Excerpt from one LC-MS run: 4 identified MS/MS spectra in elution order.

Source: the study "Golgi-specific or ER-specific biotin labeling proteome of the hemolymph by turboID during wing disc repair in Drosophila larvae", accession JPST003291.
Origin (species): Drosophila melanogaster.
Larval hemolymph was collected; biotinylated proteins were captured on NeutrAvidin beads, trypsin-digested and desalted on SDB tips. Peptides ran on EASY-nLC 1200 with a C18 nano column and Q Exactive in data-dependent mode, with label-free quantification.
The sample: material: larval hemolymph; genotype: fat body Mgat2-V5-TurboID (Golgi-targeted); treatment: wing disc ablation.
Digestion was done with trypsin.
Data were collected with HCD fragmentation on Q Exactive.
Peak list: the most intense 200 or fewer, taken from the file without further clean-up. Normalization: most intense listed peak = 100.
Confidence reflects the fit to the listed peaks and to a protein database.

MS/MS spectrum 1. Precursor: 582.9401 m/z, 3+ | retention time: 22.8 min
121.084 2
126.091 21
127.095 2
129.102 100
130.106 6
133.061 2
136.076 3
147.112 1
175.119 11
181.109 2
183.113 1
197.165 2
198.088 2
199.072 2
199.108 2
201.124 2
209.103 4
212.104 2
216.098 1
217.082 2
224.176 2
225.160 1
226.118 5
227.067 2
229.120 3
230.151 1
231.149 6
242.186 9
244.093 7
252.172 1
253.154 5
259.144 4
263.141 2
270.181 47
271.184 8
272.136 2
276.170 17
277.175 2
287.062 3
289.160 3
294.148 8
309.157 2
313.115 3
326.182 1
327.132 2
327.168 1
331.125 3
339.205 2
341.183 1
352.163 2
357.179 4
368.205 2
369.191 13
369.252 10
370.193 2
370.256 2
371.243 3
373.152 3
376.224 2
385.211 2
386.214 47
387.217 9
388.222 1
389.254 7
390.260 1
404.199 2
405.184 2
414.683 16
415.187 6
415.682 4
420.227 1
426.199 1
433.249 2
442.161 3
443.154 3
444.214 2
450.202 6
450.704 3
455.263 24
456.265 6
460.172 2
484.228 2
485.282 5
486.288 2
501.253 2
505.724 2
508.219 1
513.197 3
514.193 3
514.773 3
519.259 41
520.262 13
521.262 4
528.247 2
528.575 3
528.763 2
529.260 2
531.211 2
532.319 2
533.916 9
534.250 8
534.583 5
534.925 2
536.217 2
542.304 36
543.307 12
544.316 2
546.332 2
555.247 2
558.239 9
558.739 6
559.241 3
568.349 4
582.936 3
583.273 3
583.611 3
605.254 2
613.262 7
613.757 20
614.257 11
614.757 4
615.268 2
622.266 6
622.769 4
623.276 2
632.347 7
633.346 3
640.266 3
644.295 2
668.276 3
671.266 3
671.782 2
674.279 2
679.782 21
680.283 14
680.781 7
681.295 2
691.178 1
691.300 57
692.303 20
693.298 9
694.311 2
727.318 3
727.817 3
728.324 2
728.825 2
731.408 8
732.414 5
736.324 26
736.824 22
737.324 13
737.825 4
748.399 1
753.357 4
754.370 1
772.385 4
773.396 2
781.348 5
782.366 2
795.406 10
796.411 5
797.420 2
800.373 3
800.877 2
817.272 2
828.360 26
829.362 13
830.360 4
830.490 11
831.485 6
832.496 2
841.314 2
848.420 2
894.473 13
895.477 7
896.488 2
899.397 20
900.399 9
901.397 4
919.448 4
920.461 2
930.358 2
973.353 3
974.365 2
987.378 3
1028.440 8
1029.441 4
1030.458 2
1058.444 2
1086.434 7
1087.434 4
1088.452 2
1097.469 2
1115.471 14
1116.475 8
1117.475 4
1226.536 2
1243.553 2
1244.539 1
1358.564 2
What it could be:
  FKLDQSEAHC[+45.9877]GVPNR (90%)
Labelled peaks:
- y1+, 175.119
- AH-CO internal, 181.109
- QS-H2O internal, 198.088
- SE-H2O internal, 199.072
- LD-CO internal, 201.124
- AH internal, 209.103
- PN internal, 212.104
- QS internal, 216.098
- SE internal, 217.082
- LD internal, 229.120
- KL internal, 242.186
- DQ internal, 244.093
- b2-NH3+, 259.144
- y5-NH3++, 263.141
- y2-NH3+, 272.136
- b2+, 276.170
- b2+ iso1, 277.175
- HC[+45.9877] internal, 287.062
- y2+, 289.160
- DQS-H2O internal, 313.115
- DQS internal, 331.125
- LDQ internal, 357.179
- y3-H2O+, 368.205
- y3-NH3+, 369.191
- y3-NH3+ iso1, 370.193
- b3-H2O+, 371.243
- y3+, 386.214
- y3+ iso1, 387.217
- y3+ iso2, 388.222
- b3+, 389.254
- b3+ iso1, 390.260
- y7++, 414.683
- y7++ iso1, 415.187
- HC[+45.9877]GV internal, 443.154
- y8++, 450.202
- y8++ iso1, 450.704
- y4+, 485.282
- y4+ iso1, 486.288
- b9++, 528.763
- b9++ iso1, 529.260
- y14+++, 533.916
- y14+++ iso1, 534.250
- y14+++ iso2, 534.583
- y5+, 542.304
- y5+ iso1, 543.307
- y10++, 558.239
- y10++ iso1, 558.739
- y10++ iso2, 559.241
- prec+++, 582.936
- prec+++ iso1, 583.273
- prec+++ iso2, 583.611
- y11-H2O++, 613.262
- y11-NH3++, 613.757
- y11-NH3++ iso1, 614.257
- y11-NH3++ iso2, 614.757
- y11++, 622.266
- y11++ iso1, 622.769
- y11++ iso2, 623.276
- y12-NH3++, 671.266
- y6-NH3+, 674.279
- y12++, 679.782
- y12++ iso1, 680.283
- y12++ iso2, 680.781
- b12++, 681.295
- y6+, 691.300
- y6+ iso1, 692.303
- y13-H2O++, 727.318
- y13-NH3++, 727.817
- y13-NH3++ iso1, 728.324
- y13-NH3++ iso2, 728.825
- y13++, 736.324
- y13++ iso1, 736.824
- y13++ iso2, 737.324
- y13++ iso3, 737.825
- y14++, 800.373
- y14++ iso1, 800.877
- y7+, 828.360
- y7+ iso1, 829.362
- y7+ iso2, 830.360
- b7+, 848.420
- y8+, 899.397
- y8+ iso1, 900.399
- y8+ iso2, 901.397
- b8+, 919.448
- y9+, 1028.440
- y9+ iso1, 1029.441
- y10-H2O+, 1097.469
- y10+, 1115.471
- y10+ iso1, 1116.475
- y10+ iso2, 1117.475
- y12+, 1358.564

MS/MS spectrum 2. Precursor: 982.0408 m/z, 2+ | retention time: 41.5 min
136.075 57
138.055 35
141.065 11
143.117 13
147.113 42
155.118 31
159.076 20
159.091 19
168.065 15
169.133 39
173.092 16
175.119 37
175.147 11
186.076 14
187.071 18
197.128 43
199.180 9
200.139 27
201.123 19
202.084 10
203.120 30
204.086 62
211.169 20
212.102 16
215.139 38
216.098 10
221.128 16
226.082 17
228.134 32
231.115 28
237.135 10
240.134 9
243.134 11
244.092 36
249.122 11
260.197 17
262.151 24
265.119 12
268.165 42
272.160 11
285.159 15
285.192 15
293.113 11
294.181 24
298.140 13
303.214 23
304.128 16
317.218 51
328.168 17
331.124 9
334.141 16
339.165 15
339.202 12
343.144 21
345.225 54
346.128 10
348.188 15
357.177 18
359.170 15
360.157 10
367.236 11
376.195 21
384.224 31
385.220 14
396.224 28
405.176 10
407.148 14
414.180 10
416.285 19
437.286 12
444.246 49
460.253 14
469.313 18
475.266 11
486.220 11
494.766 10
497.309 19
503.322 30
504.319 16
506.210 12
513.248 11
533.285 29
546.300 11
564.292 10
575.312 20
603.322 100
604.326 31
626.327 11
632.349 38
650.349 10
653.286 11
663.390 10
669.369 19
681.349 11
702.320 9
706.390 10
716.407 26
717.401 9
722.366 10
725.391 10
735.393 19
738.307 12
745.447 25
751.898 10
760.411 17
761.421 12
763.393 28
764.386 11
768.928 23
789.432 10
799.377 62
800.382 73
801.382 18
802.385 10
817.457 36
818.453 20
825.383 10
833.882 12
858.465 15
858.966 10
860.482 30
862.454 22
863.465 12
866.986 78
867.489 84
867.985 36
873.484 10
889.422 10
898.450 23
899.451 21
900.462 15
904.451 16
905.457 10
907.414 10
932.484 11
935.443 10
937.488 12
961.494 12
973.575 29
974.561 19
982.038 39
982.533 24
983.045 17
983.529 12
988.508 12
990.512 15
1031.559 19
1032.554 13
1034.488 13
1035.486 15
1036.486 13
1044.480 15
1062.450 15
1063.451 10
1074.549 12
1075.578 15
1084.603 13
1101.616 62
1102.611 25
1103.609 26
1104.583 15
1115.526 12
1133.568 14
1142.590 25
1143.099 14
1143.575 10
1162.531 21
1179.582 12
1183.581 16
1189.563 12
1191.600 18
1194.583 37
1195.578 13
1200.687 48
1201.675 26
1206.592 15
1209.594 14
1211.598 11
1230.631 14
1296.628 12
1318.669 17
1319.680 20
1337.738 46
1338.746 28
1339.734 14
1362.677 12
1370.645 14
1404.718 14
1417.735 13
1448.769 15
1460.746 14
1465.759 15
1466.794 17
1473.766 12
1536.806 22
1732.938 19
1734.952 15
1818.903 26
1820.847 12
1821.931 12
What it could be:
  VMPVAQHVQIDLESVGLK (99%)
Labelled peaks:
- y1+, 147.113
- a2+, 203.120
- b2+, 231.115
- y2+, 260.197
- PVA internal, 268.165
- y3+, 317.218
- b3+, 328.168
- PVAQ internal, 396.224
- y4+, 416.285
- y5+, 503.322
- PVAQH internal, 533.285
- b6+, 626.327
- y6+, 632.349
- y12++, 669.369
- b13-NH3++, 722.366
- a7+, 735.393
- y7+, 745.447
- y14-NH3++, 760.411
- b7+, 763.393
- y14++, 768.928
- y16-NH3++, 858.465
- y16-NH3++ iso1, 858.966
- y8+, 860.482
- b8+, 862.454
- b8+ iso1, 863.465
- y16++, 866.986
- y16++ iso1, 867.489
- y16++ iso2, 867.985
- y9+, 973.575
- prec++, 982.038
- prec++ iso1, 982.533
- b9+, 990.512
- y10-NH3+, 1084.603
- y10+, 1101.616
- y10+ iso1, 1102.611
- b10+, 1103.609
- y11+, 1200.687
- y12+, 1337.738
- y12+ iso1, 1338.746
- y13-NH3+, 1448.769
- b13+, 1460.746
- y16+, 1732.938
Further peaks fit a co-eluting peptide: EINEYEFHVPNMYFK (2+), giving b2+ 243.134, y2+ 294.181, b3+ 357.177, b4+ 486.220, y6+ 799.377, y7+ 898.450, b8+ 1062.450

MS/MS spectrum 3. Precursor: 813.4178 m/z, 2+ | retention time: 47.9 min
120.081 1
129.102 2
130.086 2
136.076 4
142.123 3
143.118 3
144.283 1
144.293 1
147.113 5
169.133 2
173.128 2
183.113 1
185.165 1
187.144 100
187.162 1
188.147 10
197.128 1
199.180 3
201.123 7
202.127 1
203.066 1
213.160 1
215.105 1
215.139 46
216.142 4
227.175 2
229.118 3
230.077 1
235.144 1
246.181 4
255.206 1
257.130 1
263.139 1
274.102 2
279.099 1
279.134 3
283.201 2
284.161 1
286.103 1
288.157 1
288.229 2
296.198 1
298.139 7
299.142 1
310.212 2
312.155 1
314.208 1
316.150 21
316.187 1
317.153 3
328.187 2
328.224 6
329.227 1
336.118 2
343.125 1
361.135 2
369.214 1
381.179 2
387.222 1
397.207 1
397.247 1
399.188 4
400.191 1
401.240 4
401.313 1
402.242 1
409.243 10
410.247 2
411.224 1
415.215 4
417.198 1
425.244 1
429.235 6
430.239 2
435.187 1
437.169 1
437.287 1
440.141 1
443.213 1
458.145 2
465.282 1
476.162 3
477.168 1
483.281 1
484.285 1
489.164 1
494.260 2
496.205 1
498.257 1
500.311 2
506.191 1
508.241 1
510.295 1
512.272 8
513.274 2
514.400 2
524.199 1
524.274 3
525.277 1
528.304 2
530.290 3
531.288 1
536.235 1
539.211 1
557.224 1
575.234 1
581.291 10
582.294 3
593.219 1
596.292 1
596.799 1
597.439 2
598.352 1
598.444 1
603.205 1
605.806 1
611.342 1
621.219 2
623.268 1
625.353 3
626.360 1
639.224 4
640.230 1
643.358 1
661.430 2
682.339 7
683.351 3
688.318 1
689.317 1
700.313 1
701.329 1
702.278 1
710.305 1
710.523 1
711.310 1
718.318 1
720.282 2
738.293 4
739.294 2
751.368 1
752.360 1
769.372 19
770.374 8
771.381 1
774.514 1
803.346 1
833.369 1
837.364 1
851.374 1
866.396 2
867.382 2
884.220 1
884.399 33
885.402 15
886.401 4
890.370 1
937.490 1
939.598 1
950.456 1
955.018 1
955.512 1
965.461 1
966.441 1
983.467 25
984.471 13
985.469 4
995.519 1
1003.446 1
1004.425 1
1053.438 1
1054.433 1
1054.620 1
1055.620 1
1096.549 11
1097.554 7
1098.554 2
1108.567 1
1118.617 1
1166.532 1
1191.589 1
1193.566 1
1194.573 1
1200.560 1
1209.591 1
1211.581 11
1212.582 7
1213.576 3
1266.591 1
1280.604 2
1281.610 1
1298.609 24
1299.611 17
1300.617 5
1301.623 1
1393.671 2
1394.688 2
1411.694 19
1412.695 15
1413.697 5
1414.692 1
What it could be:
  TILSDLVDSTGDYVK (99%)
Labelled peaks:
- y1-H2O+, 129.102
- y1-NH3+, 130.086
- Imm-Y, 136.076
- y1+, 147.113
- LS-CO internal, 173.128
- LS-H2O internal, 183.113
- LV-CO internal, 185.165
- a2+, 187.144
- a2+ iso1, 188.147
- b2-H2O+, 197.128
- IL-CO internal, 199.180
- LS internal, 201.123
- LS internal iso1, 202.127
- SD internal, 203.066
- LV internal, 213.160
- b2+, 215.139
- b2+ iso1, 216.142
- IL internal, 227.175
- DL internal, 229.118
- YV-CO internal, 235.144
- y2+, 246.181
- YV internal, 263.139
- TGD internal, 274.102
- DY internal, 279.099
- ILS-H2O internal, 296.198
- LSD-H2O internal, 298.139
- LSD-H2O internal iso1, 299.142
- b3-H2O+, 310.212
- ILS internal, 314.208
- LSD internal, 316.150
- LSD internal iso1, 317.153
- DLV internal, 328.187
- b3+, 328.224
- b3+ iso1, 329.227
- GDY internal, 336.118
- DSTG internal, 361.135
- b4-H2O+, 397.247
- y3+, 409.243
- y3+ iso1, 410.247
- SDLV internal, 415.215
- ILSD internal, 429.235
- ILSD internal iso1, 430.239
- GDYV internal, 435.187
- TGDY internal, 437.169
- DLVD internal, 443.213
- b5-H2O+, 512.272
- b5-H2O+ iso1, 513.274
- y4+, 524.274
- y4+ iso1, 525.277
- y5+, 581.291
- y5+ iso1, 582.294
- b6-H2O+, 625.353
- b6-H2O+ iso1, 626.360
- b6+, 643.358
- y6+, 682.339
- y7-H2O+, 751.368
- y7+, 769.372
- y7+ iso1, 770.374
- y7+ iso2, 771.381
- y8-H2O+, 866.396
- y8-NH3+, 867.382
- y8+, 884.399
- y8+ iso1, 885.402
- y8+ iso2, 886.401
- y9-H2O+, 965.461
- y9-NH3+, 966.441
- y9+, 983.467
- y9+ iso1, 984.471
- y9+ iso2, 985.469
- y10+, 1096.549
- y10+ iso1, 1097.554
- y10+ iso2, 1098.554
- y11-H2O+, 1193.566
- y11-H2O+ iso1, 1194.573
- y11+, 1211.581
- y11+ iso1, 1212.582
- y11+ iso2, 1213.576
- y12-H2O+, 1280.604
- y12-H2O+ iso1, 1281.610
- y12+, 1298.609
- y12+ iso1, 1299.611
- y12+ iso2, 1300.617
- y12+ iso3, 1301.623
- y13-H2O+, 1393.671
- y13+, 1411.694
- y13+ iso1, 1412.695
- y13+ iso2, 1413.697
- y13+ iso3, 1414.692

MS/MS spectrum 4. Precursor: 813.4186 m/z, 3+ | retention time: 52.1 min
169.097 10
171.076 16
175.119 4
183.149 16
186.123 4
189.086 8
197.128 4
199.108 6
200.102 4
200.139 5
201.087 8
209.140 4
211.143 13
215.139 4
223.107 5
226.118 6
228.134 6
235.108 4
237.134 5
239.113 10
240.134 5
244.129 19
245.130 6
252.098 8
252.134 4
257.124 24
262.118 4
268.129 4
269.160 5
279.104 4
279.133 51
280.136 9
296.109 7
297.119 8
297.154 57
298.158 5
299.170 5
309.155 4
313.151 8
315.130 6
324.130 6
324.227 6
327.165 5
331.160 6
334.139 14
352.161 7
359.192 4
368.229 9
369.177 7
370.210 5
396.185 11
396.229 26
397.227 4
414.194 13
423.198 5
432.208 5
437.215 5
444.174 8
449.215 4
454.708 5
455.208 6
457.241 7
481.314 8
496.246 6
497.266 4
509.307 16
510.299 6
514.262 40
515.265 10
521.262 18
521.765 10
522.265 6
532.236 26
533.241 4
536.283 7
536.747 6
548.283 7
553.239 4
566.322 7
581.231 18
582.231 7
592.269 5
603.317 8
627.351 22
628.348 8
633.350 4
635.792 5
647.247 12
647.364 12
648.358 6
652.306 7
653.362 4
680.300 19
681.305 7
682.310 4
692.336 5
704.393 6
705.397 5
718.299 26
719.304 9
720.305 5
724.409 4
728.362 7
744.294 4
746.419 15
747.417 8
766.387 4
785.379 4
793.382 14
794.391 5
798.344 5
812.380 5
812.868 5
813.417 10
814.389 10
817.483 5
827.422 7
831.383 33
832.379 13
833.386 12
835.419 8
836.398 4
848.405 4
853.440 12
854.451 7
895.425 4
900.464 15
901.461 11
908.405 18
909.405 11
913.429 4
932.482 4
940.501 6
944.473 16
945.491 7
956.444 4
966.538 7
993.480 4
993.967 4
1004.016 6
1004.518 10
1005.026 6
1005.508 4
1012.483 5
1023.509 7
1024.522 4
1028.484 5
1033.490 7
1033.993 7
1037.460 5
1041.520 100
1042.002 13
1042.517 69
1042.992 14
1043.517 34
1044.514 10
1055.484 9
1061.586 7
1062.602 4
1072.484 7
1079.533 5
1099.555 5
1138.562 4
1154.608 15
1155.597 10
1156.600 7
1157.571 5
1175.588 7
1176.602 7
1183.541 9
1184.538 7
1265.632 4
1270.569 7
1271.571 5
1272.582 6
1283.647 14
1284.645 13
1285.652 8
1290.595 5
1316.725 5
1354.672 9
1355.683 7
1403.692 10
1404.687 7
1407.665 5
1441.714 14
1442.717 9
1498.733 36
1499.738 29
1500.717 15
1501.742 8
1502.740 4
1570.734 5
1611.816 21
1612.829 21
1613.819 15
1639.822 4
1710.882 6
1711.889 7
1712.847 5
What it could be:
  SGVSTPAQVLGSAELPILADHVC[+45.9877]K (90%)
Labelled peaks:
- b3-H2O+, 226.118
- b3+, 244.129
- b3+ iso1, 245.130
- y2+, 296.109
- PAQ internal, 297.154
- PAQ internal iso1, 298.158
- AQV internal, 299.170
- b4-H2O+, 313.151
- y5-H2O++, 315.130
- ADH internal, 324.130
- LPI internal, 324.227
- b4+, 331.160
- DHV internal, 352.161
- b5-H2O+, 414.194
- ADHV internal, 423.198
- b5+, 432.208
- LADH internal, 437.215
- PAQVL internal, 509.307
- y9++, 521.262
- y9++ iso1, 521.765
- y9++ iso2, 522.265
- y4+, 532.236
- y4+ iso1, 533.241
- y6+, 718.299
- y6+ iso1, 719.304
- y6+ iso2, 720.305
- b8+, 728.362
- prec+++, 813.417
- b9+, 827.422
- y7+, 831.383
- y7+ iso1, 832.379
- y7+ iso2, 833.386
- b10+, 940.501
- y8+, 944.473
- y19++, 1004.016
- y19++ iso1, 1004.518
- y19++ iso2, 1005.026
- y9-H2O+, 1023.509
- y9-H2O+ iso1, 1024.522
- y9+, 1041.520
- y9+ iso1, 1042.517
- y9+ iso2, 1043.517
- y9+ iso3, 1044.514
- b13-NH3+, 1138.562
- y10+, 1154.608
- y11-H2O+, 1265.632
- y11+, 1283.647
- y11+ iso1, 1284.645
- y11+ iso2, 1285.652
- y12+, 1354.672
- y12+ iso1, 1355.683
- y13+, 1441.714
- y13+ iso1, 1442.717
- y14+, 1498.733
- y14+ iso1, 1499.738
- y15+, 1611.816
- y15+ iso1, 1612.829
- y15+ iso2, 1613.819
- y16+, 1710.882
- y16+ iso1, 1711.889